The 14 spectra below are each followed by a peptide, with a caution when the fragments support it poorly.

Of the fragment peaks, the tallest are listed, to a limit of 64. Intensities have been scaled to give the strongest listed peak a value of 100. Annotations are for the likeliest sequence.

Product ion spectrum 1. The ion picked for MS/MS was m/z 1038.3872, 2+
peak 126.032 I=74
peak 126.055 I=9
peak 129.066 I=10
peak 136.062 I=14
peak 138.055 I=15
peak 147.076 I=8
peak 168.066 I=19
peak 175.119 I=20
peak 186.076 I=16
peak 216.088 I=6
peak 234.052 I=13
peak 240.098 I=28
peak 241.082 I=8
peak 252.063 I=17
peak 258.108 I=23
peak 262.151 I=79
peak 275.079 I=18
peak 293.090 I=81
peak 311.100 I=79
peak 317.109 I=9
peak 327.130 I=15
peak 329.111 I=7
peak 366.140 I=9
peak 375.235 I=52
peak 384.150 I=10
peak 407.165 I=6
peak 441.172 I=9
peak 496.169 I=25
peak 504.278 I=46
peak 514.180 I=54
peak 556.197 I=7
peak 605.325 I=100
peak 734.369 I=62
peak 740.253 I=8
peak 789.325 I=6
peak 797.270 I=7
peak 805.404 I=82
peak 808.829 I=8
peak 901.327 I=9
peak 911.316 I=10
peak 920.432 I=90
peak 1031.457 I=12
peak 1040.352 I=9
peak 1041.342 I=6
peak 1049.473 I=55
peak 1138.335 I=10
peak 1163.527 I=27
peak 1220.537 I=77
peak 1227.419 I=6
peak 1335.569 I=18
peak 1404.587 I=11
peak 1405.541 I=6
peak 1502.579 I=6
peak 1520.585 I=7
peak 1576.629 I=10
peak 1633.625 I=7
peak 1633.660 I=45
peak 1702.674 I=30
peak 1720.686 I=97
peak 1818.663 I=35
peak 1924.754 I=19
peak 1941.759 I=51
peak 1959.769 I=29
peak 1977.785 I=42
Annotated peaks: 175.119 y1 +R | 262.151 y2 +S | 375.235 y3 +I | 504.278 y4 +E | 605.325 y5 +T | 734.369 y6 +E | 805.404 y7 +A | 920.432 y8 +D | 1049.473 y9 +E | 1163.527 y10 +N | 1220.537 y11 +G | 1335.569 y12 +D | 1818.663 y17 | 258.108 b2 +EQ | 1031.457 y9-H2O | 1404.587 y13-H3PO4 | 1576.629 y15-H3PO4 | 1633.660 y16-H3PO4 | 1720.686 y17-H3PO4 | 901.327 y17-NH3 2+ | 240.098 b2-H2O | 241.082 b2-NH3 | 327.130 b3-H2O | 384.150 b4-H2O | 441.172 b5-H2O | 556.197 b6-H2O | 1138.335 b11-H2O | 317.109 internal-SGGD
Peptide: EQSGGDS(+79.97)DGNEDAETEISR
Confidence in the match: 0.99
Source protein: E3 ubiquitin-protein ligase Hakai (A0A913XTZ7)
Organism: Exaiptasia diaphana
Order not shown by the fragments: E1-Q2, S3-S7

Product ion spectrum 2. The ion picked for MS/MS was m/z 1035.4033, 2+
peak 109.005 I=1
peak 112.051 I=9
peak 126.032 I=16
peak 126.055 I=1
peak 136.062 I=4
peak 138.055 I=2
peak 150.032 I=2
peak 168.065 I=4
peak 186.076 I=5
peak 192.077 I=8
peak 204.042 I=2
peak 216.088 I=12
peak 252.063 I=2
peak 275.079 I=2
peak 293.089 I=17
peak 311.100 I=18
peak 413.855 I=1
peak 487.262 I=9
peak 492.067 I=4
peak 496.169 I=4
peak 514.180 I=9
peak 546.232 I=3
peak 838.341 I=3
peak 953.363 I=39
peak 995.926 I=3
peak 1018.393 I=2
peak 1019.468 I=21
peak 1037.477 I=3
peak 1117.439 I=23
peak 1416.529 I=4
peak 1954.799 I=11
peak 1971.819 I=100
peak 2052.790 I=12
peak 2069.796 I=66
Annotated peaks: 487.262 y4 | 1117.439 y9 | 546.232 b5 | 838.341 b7 +EY | 953.363 b8 +D | 1416.529 b12 | 1019.468 y9-H3PO4 | 2069.796 precursor
Peptide: YSTGHEYDPHNDS(+79.97)PTNR
Confidence in the match: 0.90
Source protein: Tight junction protein ZO-1-like (A0A913X555)
Organism: Exaiptasia diaphana
Order not shown by the fragments: Y1-H5, E6-Y7, P9-D12, P14-R17

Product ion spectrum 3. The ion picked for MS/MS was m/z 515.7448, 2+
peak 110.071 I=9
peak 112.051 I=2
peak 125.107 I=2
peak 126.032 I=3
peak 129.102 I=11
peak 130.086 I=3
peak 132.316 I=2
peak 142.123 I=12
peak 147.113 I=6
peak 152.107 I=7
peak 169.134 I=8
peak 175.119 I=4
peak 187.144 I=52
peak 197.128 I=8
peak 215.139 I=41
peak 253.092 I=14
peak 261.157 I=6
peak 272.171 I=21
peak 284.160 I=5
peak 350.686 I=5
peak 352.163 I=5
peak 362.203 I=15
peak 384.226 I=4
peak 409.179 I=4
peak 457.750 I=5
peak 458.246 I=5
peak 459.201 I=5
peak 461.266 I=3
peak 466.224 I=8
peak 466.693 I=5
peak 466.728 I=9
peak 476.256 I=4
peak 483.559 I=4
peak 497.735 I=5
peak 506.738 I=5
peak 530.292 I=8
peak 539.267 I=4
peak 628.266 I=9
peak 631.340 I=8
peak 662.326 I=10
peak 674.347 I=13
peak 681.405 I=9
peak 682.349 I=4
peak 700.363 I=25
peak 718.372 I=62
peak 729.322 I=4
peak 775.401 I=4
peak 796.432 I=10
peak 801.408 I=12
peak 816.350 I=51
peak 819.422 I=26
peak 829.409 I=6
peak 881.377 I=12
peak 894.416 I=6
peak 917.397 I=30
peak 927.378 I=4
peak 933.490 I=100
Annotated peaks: 147.113 y1 +K | 261.157 y2 +N | 362.203 y3 +T | 628.266 y5 +S(+79.97)V | 729.322 y6 +T | 816.350 y7 +S | 917.397 y8 +T | 459.201 y8 2+ | 215.139 b2 +LT | 129.102 y1-H2O | 130.086 y1-NH3 | 530.292 y5-H3PO4 | 631.340 y6-H3PO4 | 718.372 y7-H3PO4 | 819.422 y8-H3PO4 | 197.128 b2-H2O | 284.160 b3-H2O | 187.144 a2 | 506.738 precursor-H2O 2+
Peptide: LTSTS(+79.97)VTNK
Confidence in the match: 0.98
Source protein: non-specific serine/threonine protein kinase (A0A913Y3S2)
Organism: Exaiptasia diaphana
Order not shown by the fragments: S5-V6

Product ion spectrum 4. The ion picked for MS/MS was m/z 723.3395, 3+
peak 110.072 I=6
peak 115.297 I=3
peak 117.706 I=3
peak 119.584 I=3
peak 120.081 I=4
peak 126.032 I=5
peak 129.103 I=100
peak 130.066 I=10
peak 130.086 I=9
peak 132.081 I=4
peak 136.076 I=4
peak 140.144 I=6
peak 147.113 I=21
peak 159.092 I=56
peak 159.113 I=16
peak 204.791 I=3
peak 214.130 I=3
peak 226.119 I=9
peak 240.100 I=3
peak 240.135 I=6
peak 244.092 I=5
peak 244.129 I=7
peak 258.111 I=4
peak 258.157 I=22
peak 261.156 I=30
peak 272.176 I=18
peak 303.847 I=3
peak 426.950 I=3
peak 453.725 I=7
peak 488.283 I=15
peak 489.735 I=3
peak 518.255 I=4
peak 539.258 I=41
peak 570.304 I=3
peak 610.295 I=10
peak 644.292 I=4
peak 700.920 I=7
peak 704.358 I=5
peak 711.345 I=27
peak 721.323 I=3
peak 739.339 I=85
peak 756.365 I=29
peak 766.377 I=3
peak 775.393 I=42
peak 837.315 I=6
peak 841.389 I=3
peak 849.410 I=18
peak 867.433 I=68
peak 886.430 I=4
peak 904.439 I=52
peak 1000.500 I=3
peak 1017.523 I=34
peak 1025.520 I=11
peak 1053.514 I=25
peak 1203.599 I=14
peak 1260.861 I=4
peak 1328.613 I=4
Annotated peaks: 147.113 y1 +K | 261.156 y2 +N | 488.283 y4 +NI | 775.393 y7 +SAE | 904.439 y8 +E | 1017.523 y9 +L | 1203.599 y10 +W | 258.157 b2 +RT | 837.315 b7 | 129.103 y1-H2O | 130.086 y1-NH3 | 244.129 y2-NH3 | 886.430 y8-H2O | 1000.500 y9-NH3 | 539.258 b5-H3PO4 | 610.295 b6-H3PO4 | 739.339 b7-H3PO4 | 867.433 b8-H3PO4 | 1053.514 b9-H3PO4 | 244.092 internal-EN | 159.092 imm(W)
Peptide: RTPS(+79.97)DAEKWLESAENINK
Confidence in the match: 0.99
Source protein: PID domain-containing protein (A0A913Y9R2)
Organism: Exaiptasia diaphana
Order not shown by the fragments: R1-T2, P3-E7, S12-E14, N15-I16

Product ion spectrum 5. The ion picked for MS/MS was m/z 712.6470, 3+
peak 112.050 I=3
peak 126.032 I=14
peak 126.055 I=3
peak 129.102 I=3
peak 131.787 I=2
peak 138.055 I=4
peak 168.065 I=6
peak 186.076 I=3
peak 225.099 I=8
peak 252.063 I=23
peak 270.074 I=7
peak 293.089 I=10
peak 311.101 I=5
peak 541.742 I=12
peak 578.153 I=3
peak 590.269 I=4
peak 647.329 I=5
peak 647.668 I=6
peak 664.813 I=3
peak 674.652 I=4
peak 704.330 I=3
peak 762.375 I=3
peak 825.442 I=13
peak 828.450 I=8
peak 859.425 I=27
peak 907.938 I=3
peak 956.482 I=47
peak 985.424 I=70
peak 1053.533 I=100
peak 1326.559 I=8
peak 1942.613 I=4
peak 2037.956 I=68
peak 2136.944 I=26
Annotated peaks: 762.375 y8 | 859.425 y9 +P | 956.482 y10 +P | 1053.533 y11 +P | 225.099 b2 +SH | 985.424 b9-H3PO4 | 541.742 b10-H3PO4 2+ | 590.269 b11-H3PO4 2+
Peptide: SHVRT(+79.97)PSGT(+79.97)PPPSGSSTPAR
Confidence in the match: 0.40
Close rivals: SHVRT(+79.97)PS(+79.97)GTPPPSGSSTPAR (prob. 0.20); SHVRTPS(+79.97)GT(+79.97)PPPSGSSTPAR (prob. 0.20)
Too few site-determining ions to place the modification firmly.

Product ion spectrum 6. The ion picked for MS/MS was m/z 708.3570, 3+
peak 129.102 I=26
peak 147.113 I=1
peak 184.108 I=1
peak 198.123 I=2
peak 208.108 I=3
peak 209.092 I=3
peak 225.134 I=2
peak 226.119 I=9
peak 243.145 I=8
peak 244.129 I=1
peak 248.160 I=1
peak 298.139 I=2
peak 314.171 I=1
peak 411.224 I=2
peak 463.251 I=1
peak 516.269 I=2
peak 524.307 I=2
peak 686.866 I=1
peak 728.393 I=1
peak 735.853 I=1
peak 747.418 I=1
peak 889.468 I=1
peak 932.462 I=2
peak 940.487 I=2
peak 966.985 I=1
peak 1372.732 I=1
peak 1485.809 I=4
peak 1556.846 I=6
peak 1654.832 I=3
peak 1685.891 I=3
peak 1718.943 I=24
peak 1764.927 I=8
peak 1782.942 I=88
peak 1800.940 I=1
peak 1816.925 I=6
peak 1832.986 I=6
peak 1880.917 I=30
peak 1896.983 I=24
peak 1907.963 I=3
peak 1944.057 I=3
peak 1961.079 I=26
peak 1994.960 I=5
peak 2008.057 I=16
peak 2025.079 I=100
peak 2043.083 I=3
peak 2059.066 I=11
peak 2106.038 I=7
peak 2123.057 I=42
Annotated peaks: no ion series assigned
Peptide: no peptide assigned

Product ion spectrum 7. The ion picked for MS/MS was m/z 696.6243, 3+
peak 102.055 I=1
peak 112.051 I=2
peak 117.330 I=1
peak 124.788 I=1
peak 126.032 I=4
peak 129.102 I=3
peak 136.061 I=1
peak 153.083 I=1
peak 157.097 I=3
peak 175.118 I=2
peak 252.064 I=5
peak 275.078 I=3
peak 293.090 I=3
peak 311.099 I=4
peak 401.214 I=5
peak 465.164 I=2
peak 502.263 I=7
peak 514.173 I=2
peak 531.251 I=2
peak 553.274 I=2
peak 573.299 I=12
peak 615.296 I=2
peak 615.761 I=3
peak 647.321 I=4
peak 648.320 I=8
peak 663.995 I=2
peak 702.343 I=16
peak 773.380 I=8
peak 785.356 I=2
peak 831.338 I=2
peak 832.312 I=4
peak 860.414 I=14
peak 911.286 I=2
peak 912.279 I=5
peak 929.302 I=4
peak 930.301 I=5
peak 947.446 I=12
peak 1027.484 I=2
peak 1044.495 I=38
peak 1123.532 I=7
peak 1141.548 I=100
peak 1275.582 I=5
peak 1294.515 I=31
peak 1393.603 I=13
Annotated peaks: 175.118 y1 +R | 401.214 y3 +PE | 502.263 y4 +T | 573.299 y5 +A | 702.343 y6 +E | 773.380 y7 +A | 860.414 y8 +S | 947.446 y9 +S | 1044.495 y10 +P | 1141.548 y11 +P | 1123.532 y11-H2O | 929.302 b8-H2O | 930.301 b8-NH3 | 514.173 b9-NH3 2+ | 102.055 imm(E)
Peptide: QKSSDS(+79.97)M(+15.99)SPPSSAEATPER
Confidence in the match: 0.25
Close rivals: QKSS(+79.97)DSM(+15.99)SPPSSAEATPER (prob. 0.25); QKSSDSM(+15.99)S(+79.97)PPSSAEATPER (prob. 0.25); QKS(+79.97)SDSM(+15.99)SPPSSAEATPER (prob. 0.20)
Too few site-determining ions to place the modification firmly.

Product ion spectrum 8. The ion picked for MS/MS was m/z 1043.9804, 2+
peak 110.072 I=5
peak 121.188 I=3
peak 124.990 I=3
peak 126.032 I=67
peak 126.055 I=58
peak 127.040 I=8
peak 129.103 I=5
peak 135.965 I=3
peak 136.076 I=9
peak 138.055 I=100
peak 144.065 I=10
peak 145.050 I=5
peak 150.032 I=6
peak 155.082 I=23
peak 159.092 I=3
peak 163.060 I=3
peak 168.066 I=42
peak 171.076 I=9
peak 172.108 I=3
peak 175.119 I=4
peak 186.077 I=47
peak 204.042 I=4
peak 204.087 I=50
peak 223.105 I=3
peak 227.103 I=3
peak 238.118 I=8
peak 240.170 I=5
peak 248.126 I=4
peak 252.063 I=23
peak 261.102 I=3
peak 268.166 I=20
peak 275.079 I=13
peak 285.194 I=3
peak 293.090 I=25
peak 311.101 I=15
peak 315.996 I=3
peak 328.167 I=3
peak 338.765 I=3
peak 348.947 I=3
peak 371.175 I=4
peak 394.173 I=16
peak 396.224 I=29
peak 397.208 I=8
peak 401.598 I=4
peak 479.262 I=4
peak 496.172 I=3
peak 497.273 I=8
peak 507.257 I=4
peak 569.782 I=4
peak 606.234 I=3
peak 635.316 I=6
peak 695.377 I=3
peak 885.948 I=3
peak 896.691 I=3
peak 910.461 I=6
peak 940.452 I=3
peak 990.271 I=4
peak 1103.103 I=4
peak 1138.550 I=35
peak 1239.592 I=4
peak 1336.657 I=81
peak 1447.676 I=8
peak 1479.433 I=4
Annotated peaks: 397.208 y3 +YSK | 695.377 y6 +ANL | 910.461 y8 +TN | 1138.550 y10 +PM | 569.782 y10 2+ | 1239.592 y11 +T | 1336.657 y12 +P | 129.103 y1-H2O | 1447.676 y13-NH3 | 136.076 imm(Y)
Peptide: S(+79.97)STPGIQPTPMTNANLYSK
Confidence in the match: 0.45
Close rivals: SST(+79.97)PGIQPTPMTNANLYSK (prob. 0.35); SS(+79.97)TPGIQPTPMTNANLYSK (prob. 0.10)
Too few site-determining ions to place the modification firmly.
Source protein: Uncharacterized protein (A0A913X0Z1)
Organism: Exaiptasia diaphana

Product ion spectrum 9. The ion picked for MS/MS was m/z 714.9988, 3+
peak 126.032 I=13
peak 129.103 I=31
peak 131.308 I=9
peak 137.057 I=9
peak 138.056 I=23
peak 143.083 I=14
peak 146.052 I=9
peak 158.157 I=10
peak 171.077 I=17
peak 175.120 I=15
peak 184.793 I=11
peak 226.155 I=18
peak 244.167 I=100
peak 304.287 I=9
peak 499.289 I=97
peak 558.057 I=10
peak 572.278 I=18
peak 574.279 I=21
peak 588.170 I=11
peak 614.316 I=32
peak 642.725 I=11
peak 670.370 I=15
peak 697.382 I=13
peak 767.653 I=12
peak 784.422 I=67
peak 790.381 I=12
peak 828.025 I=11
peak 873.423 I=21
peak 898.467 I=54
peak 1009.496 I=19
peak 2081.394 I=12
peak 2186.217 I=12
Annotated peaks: 244.167 y2 +PK | 499.289 y5 +GPT | 614.316 y6 +D | 784.422 y8 +GI | 898.467 y9 +N | 129.103 y1-H2O | 226.155 y2-H2O | 1009.496 y10-NH3 | 790.381 b7-H3PO4 | 574.279 b10-H3PO4 2+
Peptide: KRS(+79.97)YESGTQQNGIDGPTPK
Confidence in the match: 0.45
Close rivals: KRSYES(+79.97)GTQQNGIDGPTPK (prob. 0.40)
Too few site-determining ions to place the modification firmly.
Source protein: Uncharacterized protein (A0A913XSV9)
Organism: Exaiptasia diaphana

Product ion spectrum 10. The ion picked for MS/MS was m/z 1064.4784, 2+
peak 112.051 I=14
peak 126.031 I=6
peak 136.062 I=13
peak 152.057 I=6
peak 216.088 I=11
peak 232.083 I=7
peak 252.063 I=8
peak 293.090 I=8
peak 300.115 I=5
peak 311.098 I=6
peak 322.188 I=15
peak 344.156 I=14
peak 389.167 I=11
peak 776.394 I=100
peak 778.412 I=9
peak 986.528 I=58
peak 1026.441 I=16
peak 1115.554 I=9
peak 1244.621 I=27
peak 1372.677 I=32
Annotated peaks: 322.188 y2 +FR | 776.394 y6 | 986.528 y8 +PI | 1244.621 y10 +EE | 1372.677 y11 +Q | 389.167 b4
Peptide: TGETS(+79.97)SIQEEPIPLEDFR
Confidence in the match: 0.55
Close rivals: TGETSS(+79.97)IQEEPIPLEDFR (prob. 0.30)
Too few site-determining ions to place the modification firmly.

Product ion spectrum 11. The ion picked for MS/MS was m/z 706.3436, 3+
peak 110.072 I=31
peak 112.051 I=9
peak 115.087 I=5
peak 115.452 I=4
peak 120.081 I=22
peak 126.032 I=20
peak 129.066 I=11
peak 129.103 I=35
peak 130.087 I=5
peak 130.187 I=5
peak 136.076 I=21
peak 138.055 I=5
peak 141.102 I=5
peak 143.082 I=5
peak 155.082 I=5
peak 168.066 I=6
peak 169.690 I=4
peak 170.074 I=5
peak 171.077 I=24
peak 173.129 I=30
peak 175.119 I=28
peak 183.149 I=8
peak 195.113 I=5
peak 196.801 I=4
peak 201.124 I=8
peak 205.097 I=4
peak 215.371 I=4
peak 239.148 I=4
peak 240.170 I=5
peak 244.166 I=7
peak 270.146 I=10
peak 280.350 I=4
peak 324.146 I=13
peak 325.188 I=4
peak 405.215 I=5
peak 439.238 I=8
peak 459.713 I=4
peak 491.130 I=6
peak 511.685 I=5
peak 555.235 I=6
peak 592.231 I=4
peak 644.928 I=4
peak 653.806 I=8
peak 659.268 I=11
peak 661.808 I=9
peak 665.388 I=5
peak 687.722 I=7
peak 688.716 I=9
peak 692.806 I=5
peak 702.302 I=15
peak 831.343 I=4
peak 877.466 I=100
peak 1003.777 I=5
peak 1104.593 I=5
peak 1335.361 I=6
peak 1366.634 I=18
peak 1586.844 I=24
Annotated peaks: 244.166 y2 +PK | 665.388 y5 +QHR | 877.466 y7 +PD | 439.238 y7 2+ | 1104.593 y9 +NL | 1586.844 y15 | 201.124 b2 +SL | 129.103 y1-H2O | 130.087 y1-NH3 | 270.146 b3-H3PO4 | 173.129 a2 | 325.188 internal-PIN | 110.072 imm(H) | 136.076 imm(Y)
Peptide: SLS(+79.97)YGGTGPINLPDQHRPK
Confidence in the match: 0.55
Close rivals: SLSY(+79.97)GGTGPINLPDQHRPK (prob. 0.20); S(+79.97)LSYGGTGPINLPDQHRPK (prob. 0.05)
Too few site-determining ions to place the modification firmly.

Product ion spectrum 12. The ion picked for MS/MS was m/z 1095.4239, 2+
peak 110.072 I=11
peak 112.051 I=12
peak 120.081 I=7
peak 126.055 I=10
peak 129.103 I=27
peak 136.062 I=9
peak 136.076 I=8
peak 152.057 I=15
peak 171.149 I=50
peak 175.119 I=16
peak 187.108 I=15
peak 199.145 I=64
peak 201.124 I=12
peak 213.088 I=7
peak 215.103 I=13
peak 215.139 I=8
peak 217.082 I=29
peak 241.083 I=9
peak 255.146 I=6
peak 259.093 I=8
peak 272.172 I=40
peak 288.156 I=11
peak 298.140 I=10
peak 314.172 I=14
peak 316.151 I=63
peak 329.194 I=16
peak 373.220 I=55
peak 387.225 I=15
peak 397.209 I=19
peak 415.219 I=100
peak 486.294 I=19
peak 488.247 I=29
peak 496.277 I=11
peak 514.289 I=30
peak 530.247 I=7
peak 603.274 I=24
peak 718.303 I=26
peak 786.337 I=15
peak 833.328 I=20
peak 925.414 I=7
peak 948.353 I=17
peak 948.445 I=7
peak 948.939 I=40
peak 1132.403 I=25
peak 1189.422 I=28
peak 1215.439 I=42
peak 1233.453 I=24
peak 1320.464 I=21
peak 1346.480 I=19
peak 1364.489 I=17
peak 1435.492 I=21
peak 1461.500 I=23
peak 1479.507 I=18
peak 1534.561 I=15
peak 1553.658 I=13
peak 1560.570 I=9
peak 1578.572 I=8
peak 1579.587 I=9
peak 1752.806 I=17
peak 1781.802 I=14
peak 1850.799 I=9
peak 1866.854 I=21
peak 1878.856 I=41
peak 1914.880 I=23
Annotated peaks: 175.119 y1 +R | 272.172 y2 +P | 373.220 y3 +T | 488.247 y4 +D | 603.274 y5 +D | 718.303 y6 +D | 833.328 y7 +D | 948.353 y8 +D | 199.145 b2 +VV | 415.219 b4 +TD | 514.289 b5 +V | 255.146 y2-NH3 | 1132.403 y10-H3PO4 | 1233.453 y11-H3PO4 | 1364.489 y12-H3PO4 | 1479.507 y13-H3PO4 | 397.209 b4-H2O | 496.277 b5-H2O | 171.149 a2 | 387.225 a4 | 486.294 a5 | 187.108 internal-DV-CO | 201.124 internal-VT | 215.103 internal-DV | 217.082 internal-TD | 298.140 internal-VTD-H2O | 314.172 internal-DVV | 316.151 internal-VTD
Peptide: VVTDVVDMTS(+79.97)DDDDDDTPR
Confidence in the match: 0.95
Source protein: Uncharacterized protein (A0A913XBN9)
Organism: Exaiptasia diaphana
Order not shown by the fragments: T3-D4, V6-D11

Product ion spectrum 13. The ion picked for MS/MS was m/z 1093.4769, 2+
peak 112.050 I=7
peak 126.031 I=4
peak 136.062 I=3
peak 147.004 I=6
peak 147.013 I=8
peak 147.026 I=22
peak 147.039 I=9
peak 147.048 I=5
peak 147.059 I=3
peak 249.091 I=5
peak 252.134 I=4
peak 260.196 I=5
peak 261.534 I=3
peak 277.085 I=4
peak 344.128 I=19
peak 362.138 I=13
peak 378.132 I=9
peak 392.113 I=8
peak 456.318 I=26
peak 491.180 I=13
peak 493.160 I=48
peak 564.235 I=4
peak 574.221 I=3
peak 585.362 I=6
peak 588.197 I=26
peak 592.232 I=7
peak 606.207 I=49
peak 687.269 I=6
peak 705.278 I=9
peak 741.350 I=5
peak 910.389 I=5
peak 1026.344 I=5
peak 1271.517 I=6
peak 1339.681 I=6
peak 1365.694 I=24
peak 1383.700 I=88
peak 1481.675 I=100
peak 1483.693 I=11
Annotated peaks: 260.196 y2 +IK | 456.318 y4 +PV | 585.362 y5 +E | 1481.675 y13 | 362.138 b3 +(+42.01)-ATM(+15.99) | 491.180 b4 +E | 606.207 b5 +D | 705.278 b6 +V | 1383.700 y13-H3PO4 | 344.128 b3-H2O | 588.197 b5-H2O | 687.269 b6-H2O | 249.091 internal-TM(+15.99) | 277.085 internal-M(+15.99)E | 378.132 internal-TM(+15.99)E | 392.113 internal-M(+15.99)ED | 493.160 internal-TM(+15.99)ED
Peptide: (+42.01)-ATM(+15.99)EDVPLDTSTS(+79.97)DEPVIK
Confidence in the match: 0.30
Close rivals: (+42.01)-ATM(+15.99)EDVPLDTS(+79.97)TSDEPVIK (prob. 0.25); (+42.01)-ATM(+15.99)EDVPLDT(+79.97)STSDEPVIK (prob. 0.15); (+42.01)-ATM(+15.99)EDVPLDTST(+79.97)SDEPVIK (prob. 0.15)
Too few site-determining ions to place the modification firmly.
Source protein: Aminopeptidase (A0A913XDB9)
Organism: Exaiptasia diaphana

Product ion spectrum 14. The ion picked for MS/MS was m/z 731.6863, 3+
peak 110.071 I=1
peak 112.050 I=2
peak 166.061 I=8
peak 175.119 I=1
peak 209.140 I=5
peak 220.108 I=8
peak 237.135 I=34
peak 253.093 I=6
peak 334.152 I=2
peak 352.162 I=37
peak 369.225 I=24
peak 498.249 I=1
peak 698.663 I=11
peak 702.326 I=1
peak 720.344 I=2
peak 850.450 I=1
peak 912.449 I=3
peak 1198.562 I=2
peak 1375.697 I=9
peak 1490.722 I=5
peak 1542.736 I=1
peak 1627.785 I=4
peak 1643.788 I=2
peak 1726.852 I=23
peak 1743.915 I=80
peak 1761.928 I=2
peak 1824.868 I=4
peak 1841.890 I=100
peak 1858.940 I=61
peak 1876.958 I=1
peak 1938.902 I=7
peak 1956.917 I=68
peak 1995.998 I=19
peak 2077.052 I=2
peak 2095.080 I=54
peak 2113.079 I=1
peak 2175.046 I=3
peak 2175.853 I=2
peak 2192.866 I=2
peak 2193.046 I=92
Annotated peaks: 175.119 y1 +R | 369.225 y3 +PP | 1198.562 y11 | 1542.736 y14 +TSR | 1643.788 y15 +T | 1841.890 y17 +PT | 1956.917 y18 +D | 698.663 y19 3+ +H | 237.135 b2 +VH | 352.162 b3 +D | 498.249 b9 2+ | 1743.915 y17-H3PO4 | 1824.868 y17-NH3 | 1858.940 y18-H3PO4 | 1938.902 y18-H2O | 1995.998 y19-H3PO4 | 334.152 b3-H2O | 1726.852 b17-H3PO4 | 912.449 b18-H3PO4 2+ | 209.140 a2 | 2193.046 precursor | 253.093 internal-HD | 110.071 imm(H)
Peptide: VHDPTTTSRPVSGPPQS(+79.97)PPR
Confidence in the match: 0.65
Close rivals: VHDPTTTSRPVS(+79.97)GPPQSPPR (prob. 0.25)
Too few site-determining ions to place the modification firmly.
Source protein: Msx2-interacting protein (A0A913YPX2)
Organism: Exaiptasia diaphana

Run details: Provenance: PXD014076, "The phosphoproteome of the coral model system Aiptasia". The origin of the sample is Exaiptasia diaphana. Phosphoproteomics of the sea anemone Aiptasia comparing aposymbiotic (symbiont-free) and symbiotic anemones. The protease used was trypsin. These are deconvoluted peaks, so an ion of higher charge, the precursor included, can appear at its 1+ m/z.